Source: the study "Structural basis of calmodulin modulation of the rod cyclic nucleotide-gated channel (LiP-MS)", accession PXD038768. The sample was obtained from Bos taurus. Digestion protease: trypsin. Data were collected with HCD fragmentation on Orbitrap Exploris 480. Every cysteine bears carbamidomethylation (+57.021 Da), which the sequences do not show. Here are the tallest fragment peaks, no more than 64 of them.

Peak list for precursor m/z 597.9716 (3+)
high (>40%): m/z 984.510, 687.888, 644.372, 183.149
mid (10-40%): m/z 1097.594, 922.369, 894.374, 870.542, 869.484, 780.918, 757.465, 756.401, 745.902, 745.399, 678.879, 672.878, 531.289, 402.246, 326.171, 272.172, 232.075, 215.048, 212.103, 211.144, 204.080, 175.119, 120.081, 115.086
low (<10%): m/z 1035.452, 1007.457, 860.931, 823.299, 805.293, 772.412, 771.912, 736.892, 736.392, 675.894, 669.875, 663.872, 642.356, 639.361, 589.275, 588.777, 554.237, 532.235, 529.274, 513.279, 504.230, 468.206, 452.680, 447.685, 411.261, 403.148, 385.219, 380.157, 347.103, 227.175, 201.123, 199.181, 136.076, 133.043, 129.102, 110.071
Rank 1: unidentified